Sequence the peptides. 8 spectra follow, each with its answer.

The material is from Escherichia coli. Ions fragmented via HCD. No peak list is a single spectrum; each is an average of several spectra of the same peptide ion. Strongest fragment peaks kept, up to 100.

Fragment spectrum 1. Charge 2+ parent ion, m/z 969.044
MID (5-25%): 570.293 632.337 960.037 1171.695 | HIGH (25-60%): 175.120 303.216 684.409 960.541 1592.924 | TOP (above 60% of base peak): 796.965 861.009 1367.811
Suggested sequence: TDKPQPVNALLKEAEKR
Confidence: 90%
Modified residues: none
Formula: C84H145N25O27
Calculated mass: 1936.0742 Da
Protein: Outer membrane protein TolC (tolC, P02930)
Location: 225-241
Organism: Escherichia coli
Order not fixed by the main ion series: T1-D2, P4-Q5, P6-V7, N8-K12, E13-E15
Peak annotations: 175.120 = y1; 303.216 = y2; 570.293 = b5; 632.337 = y5; 684.409 = y12++; 796.965 = y14++; 861.009 = y15++; 960.037 = prec-H2O++; 960.541 = prec-NH3++; 1171.695 = y10; 1367.811 = y12; 1592.924 = y14

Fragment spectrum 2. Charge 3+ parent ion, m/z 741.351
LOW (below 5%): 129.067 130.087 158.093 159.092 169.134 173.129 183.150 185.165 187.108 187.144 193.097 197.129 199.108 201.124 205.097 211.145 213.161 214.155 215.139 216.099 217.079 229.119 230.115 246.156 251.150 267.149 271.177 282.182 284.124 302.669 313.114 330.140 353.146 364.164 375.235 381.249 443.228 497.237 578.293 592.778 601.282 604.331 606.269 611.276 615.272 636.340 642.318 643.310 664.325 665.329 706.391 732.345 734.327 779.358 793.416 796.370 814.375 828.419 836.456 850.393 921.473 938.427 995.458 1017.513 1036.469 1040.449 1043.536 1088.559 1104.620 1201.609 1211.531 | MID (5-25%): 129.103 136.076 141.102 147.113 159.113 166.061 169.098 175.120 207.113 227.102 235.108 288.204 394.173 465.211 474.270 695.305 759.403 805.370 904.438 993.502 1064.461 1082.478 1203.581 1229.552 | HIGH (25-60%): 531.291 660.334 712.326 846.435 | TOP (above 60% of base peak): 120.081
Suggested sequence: TNNLMADPN(deam)GSLFSVEGGEIR
Confidence: 99%
Modified residues: deamidation on N9
Formula: C93H148N26O35S
Calculated mass: 2221.0321 Da
Order not fixed by the main ion series: T1-N2, M5-L12, G18-E19
Peak annotations: 120.081 = immonium F; 158.093 = y1-NH3; 159.113 = int SV-CO; 169.098 = int SV-H2O; 173.129 = int SL-CO; 175.120 = y1; 187.108 = int SV; 201.124 = int SL; 207.113 = int FS-CO; 216.099 = b2; 229.119 = int VE; 235.108 = int FS; 271.177 = y2-NH3; 284.124 = int ADP; 288.204 = y2; 313.114 = b3-NH3; 330.140 = b3; 443.228 = b4; 474.270 = y4; 531.291 = y5; 642.318 = y6-H2O; 643.310 = y6-NH3; 660.334 = y6; 759.403 = y7; 828.419 = y8-H2O; 846.435 = y8; 993.502 = y9; 1211.531 = b12-H2O; 1229.552 = b12

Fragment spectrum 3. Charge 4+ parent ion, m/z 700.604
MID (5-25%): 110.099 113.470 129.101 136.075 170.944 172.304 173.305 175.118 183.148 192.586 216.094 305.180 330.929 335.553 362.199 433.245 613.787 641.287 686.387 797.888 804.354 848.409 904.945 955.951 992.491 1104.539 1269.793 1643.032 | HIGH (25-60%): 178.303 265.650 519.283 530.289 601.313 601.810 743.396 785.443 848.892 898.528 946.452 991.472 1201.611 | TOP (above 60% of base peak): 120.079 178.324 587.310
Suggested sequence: TPN(deam)QAQYIANILDHDITFGVGPAGTGK
Confidence: 90%
Modified residues: deamidation on N3
Formula: C124H191N33O41
Calculated mass: 2798.3875 Da
Protein: PhoH-like protein (ybeZ, P0A9K3)
Location: 122-148
Organism: Escherichia coli
Order not fixed by the main ion series: T1-Q6, I8-D15, T17-F18, T25-K27
Peak annotations: 120.079 = immonium F; 129.101 = y1-H2O; 136.075 = immonium Y; 216.094 = int GTG; 265.650 = y6++; 305.180 = y3; 362.199 = y4; 433.245 = y5; 530.289 = y6; 587.310 = y7; 601.313 = y13-H2O++; 601.810 = y13-NH3++; 641.287 = b6; 686.387 = y8; 743.396 = y9; 804.354 = b7; 848.409 = b15++; 904.945 = b16++; 946.452 = b17-H2O++; 1201.611 = y13-H2O

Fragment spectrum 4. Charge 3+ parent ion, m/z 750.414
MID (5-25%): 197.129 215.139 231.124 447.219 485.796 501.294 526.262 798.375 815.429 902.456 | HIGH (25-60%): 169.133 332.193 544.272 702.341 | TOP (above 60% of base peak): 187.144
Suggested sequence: TLPVGKHPLQLYSLGTPN(deam)GQK
Confidence: 90%
Modified residues: deamidation on N18
Formula: C102H165N27O30
Calculated mass: 2248.2216 Da
Protein: Disulfide-bond oxidoreductase YghU (yghU, Q46845)
Location: 37-57
Organism: Escherichia coli
Order not fixed by the main ion series: T1-L2, P3-Y12, G15-T16, G19-K21
Peak annotations: 187.144 = a2; 197.129 = b2-H2O; 215.139 = b2; 332.193 = y3; 447.219 = y4; 544.272 = y5; 702.341 = y7; 815.429 = y8; 902.456 = y9

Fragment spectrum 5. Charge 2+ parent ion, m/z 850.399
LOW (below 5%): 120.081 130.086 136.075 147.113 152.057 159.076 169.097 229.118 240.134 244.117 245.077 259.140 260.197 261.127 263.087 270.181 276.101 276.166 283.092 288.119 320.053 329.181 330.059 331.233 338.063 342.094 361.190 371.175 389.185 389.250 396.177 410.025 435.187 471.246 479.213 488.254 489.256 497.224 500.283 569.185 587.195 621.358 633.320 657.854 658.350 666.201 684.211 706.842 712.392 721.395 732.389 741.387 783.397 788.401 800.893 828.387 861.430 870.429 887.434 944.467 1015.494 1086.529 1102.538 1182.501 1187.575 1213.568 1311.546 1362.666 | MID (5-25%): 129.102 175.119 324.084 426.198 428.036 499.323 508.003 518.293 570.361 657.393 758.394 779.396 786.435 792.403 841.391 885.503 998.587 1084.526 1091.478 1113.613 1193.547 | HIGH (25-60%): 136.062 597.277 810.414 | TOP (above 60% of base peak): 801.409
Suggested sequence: TGELTRT(ph)EVDELTR
Confidence: 95%
Modified residues: phosphorylation on T7
Formula: C66H115N20O30P
Calculated mass: 1698.7826 Da
Protein: Uncharacterized protein YbeL (ybeL, P0AAT9)
Location: 40-53
Organism: Escherichia coli
Order not fixed by the main ion series: T1-G2, L4-R6
Peak annotations: 159.076 = b2; 175.119 = y1; 259.140 = y2-NH3; 276.166 = y2; 288.119 = b3; 389.250 = y3; 500.283 = y4-H2O; 518.293 = y4; 633.320 = y5; 657.854 = y11-H3PO4++; 658.350 = b6; 706.842 = y11++; 732.389 = y6; 741.387 = b7-H3PO4; 801.409 = prec-H3PO4++; 841.391 = prec-H2O++; 861.430 = y7; 870.429 = b8-H3PO4; 944.467 = y8-H3PO4; 1084.526 = b10-H3PO4; 1182.501 = b10; 1213.568 = b11-H3PO4; 1311.546 = b11

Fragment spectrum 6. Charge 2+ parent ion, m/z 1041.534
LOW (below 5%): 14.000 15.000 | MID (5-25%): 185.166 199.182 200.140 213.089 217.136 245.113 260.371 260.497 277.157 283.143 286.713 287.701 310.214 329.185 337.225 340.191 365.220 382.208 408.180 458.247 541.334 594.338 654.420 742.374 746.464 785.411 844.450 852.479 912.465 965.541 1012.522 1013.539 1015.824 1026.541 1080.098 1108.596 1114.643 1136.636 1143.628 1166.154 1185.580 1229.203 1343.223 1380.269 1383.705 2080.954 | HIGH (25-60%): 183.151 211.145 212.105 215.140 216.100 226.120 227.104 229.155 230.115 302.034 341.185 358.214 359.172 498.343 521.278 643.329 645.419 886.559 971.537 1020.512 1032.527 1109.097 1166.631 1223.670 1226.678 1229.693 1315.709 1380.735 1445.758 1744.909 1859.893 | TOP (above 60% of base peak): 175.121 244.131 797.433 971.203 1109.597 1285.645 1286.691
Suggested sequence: SRDGGIIGEATLDFISQFR
Confidence: 90%
Modified residues: none
Formula: C91H144N26O30
Calculated mass: 2081.0542 Da
Protein: Glycerol-3-phosphate regulon repressor (glpR, P0ACL0)
Location: 146-164
Organism: Escherichia coli
Order not fixed by the main ion series: S1-D3, G4-I7, G8-L12, F14-F18
Peak annotations: 175.121 = y1; 329.185 = int ISQ; 359.172 = b3; 643.329 = b13++; 797.433 = y6; 912.465 = y7; 1032.527 = prec-H2O++; 1108.596 = y9-H2O; 1285.645 = b13; 1383.705 = y12

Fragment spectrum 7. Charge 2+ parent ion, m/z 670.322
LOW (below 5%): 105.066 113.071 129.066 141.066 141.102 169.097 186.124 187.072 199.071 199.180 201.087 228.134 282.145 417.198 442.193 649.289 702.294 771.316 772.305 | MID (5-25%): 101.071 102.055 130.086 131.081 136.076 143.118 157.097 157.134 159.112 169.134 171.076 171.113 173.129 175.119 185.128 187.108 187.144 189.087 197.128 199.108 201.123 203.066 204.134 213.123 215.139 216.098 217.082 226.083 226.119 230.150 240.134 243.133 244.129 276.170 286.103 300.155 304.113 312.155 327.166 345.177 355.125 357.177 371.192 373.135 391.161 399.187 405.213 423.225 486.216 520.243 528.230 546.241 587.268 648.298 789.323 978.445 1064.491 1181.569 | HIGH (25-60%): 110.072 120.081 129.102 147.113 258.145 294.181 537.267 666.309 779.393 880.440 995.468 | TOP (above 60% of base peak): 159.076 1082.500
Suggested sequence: TGVSN(deam)TLENEFK
Confidence: 99%
Modified residues: deamidation on N5
Formula: C57H90N14O23
Calculated mass: 1338.6303 Da
Protein: Chaperone protein Skp (skp, P0AEU7)
Location: 40-51
Organism: Escherichia coli
Order not fixed by the main ion series: T1-G2
Peak annotations: 102.055 = immonium E; 120.081 = immonium F; 129.102 = y1-H2O; 130.086 = y1-NH3; 131.081 = a2; 141.066 = b2-H2O; 147.113 = y1; 157.097 = int GV; 159.076 = b2; 159.112 = int VS-CO; 169.097 = int VS-H2O; 187.108 = int VS; 187.144 = int TL-CO; 189.087 = int N(deam)T-CO; 197.128 = int TL-H2O; 199.071 = int N(deam)T-H2O; 203.066 = int SN(deam); 215.139 = int TL; 217.082 = int N(deam)T; 226.119 = int GVS-H2O; 230.150 = a3; 240.134 = b3-H2O; 243.133 = int LE; 244.129 = int GVS; 258.145 = b3; 276.170 = y2-H2O; 286.103 = int SN(deam)T-H2O; 294.181 = y2; 304.113 = int SN(deam)T; 327.166 = b4-H2O; 345.177 = b4; 355.125 = int ENE-H2O; 357.177 = int LEN; 373.135 = int ENE; 391.161 = int NEF; 405.213 = y3-H2O; 417.198 = int SN(deam)TL; 423.225 = y3; 442.193 = b5-H2O; 486.216 = int LENE; 520.243 = y4-NH3; 537.267 = y4; 648.298 = y5-H2O; 666.309 = y5; 779.393 = y6; 880.440 = y7; 978.445 = y8-NH3; 995.468 = y8; 1064.491 = y9-H2O; 1082.500 = y9; 1181.569 = y10

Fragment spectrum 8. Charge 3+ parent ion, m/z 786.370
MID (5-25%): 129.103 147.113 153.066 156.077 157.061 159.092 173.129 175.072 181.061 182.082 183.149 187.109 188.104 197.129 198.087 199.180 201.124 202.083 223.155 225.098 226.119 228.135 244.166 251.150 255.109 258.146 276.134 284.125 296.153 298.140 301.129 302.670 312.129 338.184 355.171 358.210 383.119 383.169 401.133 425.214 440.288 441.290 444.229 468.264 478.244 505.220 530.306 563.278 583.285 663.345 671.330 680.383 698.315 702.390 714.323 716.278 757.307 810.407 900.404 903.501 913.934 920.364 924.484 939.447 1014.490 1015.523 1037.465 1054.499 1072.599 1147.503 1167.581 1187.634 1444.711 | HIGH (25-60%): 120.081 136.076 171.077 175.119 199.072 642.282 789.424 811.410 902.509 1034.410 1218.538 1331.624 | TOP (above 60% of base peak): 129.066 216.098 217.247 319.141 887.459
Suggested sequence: TNN(deam)SIASSHILALNYDHWHY
Confidence: 95%
Modified residues: deamidation on N3
Formula: C106H149N29O33
Calculated mass: 2356.0873 Da
Protein: Nucleoside-specific channel-forming protein Tsx (tsx, P0A927)
Location: 232-251
Organism: Escherichia coli
Order not fixed by the main ion series: T1-N2, N3-I5, A6-H9
Peak annotations: 136.076 = immonium Y; 159.092 = immonium W; 182.082 = y1; 188.104 = a2; 198.087 = b2-H2O; 199.072 = b2-NH3; 216.098 = b2; 301.129 = y2-H2O; 312.129 = int SSH; 319.141 = y2; 338.184 = int SHI; 383.169 = int ASSH; 401.133 = b4-NH3; 425.214 = int SSHI; 505.220 = y3; 642.282 = y4; 757.307 = y5; 913.934 = y15++; 920.364 = y6; 1034.410 = y7; 1147.503 = y8; 1218.538 = y9; 1331.624 = y10; 1444.711 = y11